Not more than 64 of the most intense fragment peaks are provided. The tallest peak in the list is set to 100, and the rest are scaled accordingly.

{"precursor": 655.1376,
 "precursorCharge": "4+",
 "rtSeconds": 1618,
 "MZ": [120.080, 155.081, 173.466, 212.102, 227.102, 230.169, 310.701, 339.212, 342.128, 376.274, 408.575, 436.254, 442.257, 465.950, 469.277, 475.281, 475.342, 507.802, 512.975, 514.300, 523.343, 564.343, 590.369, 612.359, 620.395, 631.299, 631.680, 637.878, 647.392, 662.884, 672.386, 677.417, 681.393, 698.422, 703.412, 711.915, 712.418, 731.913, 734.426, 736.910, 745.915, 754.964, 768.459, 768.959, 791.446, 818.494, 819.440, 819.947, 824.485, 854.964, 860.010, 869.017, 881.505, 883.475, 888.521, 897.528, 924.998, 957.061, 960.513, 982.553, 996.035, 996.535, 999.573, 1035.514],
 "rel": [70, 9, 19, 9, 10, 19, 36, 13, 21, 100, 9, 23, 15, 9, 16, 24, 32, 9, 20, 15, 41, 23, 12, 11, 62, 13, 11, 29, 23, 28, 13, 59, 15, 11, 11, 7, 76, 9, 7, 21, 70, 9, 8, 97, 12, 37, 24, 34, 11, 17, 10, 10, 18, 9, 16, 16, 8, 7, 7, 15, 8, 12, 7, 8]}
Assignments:
| m/z | ion |
|---|---|
| 376.274 | y1 +K(tmt) |
| 523.343 | y2 +F |
| 620.395 | y3 +P |
| 310.701 | y3²⁺ |
| 677.417 | y4 +G |
| 339.212 | y4²⁺ |
| 824.485 | y5 +F |
| 881.505 | y6 +G |
| 982.553 | y7 +T |
| 647.392 | y10²⁺ +VLV |
| 514.300 | b5²⁺ |
| 612.359 | b7²⁺ +PV |
| 408.575 | b7³⁺ |
| 662.884 | b8²⁺ +T |
| 442.257 | b8³⁺ |
| 712.418 | b9²⁺ +V |
| 475.281 | b9³⁺ |
| 768.959 | b10²⁺ +L |
| 512.975 | b10³⁺ |
| 818.494 | b11²⁺ +V |
| 869.017 | b12²⁺ +T |
| 897.528 | b13²⁺ +G |
| 999.573 | b15²⁺ +FG |
| 436.254 | b2-H2O |
| 703.412 | b9-H2O²⁺ |
| 860.010 | b12-H2O²⁺ |
| 888.521 | b13-H2O²⁺ |
| 155.081 | internal GP |
| 120.080 | F immonium |
| 230.169 | intact tag |
Leading candidate: (tmt)-SHSEK(tmt)PVTVLVTGFGPFK(tmt)
Certainty: 0.99
Runners-up: none close
PTMs: a TMT 6/10/11-plex tag on the N-terminus, a TMT 6/10/11-plex tag on K5 and a TMT 6/10/11-plex tag on K18
Formula: C114[13C]12H200N25[15N]3O31
Calculated monoisotopic mass: 2616.5248 Da
Intensity explained: 63%
Bonds covered: 12 of 17
Protein match: Uncharacterized protein (CTHT_0052720, G0SDR5)
Residues: 9-26
Species: Chaetomium thermophilum
Observed mass: 2616.521 Da
Stretches of unproven order: S1-K5, P6-V7

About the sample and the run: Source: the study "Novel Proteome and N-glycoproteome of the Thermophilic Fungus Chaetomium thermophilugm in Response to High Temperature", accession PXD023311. Sampled organism(s): Thermochaetoides thermophila. The sample: strain: CGMCC 3.17990; material: mycelium; medium: CCM medium; time: 3 days growth; temperature: 30, 50 and 55 °C mixed in one TMT set; fraction: 10. Enzyme: trypsin. Instrument: Q Exactive Plus, HCD.